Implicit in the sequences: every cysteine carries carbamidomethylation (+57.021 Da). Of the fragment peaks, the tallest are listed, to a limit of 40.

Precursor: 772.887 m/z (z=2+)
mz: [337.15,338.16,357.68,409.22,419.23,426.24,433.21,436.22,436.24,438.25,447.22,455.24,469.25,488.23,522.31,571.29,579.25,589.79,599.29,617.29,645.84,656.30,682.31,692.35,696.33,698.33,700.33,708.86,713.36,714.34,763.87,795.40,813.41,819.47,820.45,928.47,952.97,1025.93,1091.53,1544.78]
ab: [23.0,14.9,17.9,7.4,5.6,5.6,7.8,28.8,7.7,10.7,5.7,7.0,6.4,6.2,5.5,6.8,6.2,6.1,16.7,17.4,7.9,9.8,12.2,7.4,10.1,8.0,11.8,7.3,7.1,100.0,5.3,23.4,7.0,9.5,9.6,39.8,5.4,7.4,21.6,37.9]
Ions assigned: 337.15 (b3-H2O+) | 357.68 (y6++) | 433.21 (y3+) | 436.22 (b4-H2O+) | 599.29 (b5-H2O+) | 617.29 (b5+) | 696.33 (y6-H2O+) | 700.33 (b6-H2O+) | 714.34 (y6+) | 763.87 (precursor-H2O++) | 813.41 (b7-H2O+) | 928.47 (b8+) | 1091.53 (y9+)
ID: EPQVYTLPPSREE
Certainty: probable
Molecular formula: C68H105N17O24
Bond coverage: 5 of 12
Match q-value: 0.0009
Termini: one end was not made by the enzyme

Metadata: The proteins had been digested by trypsin. The mass spectrometer used for acquisition was Q Exactive.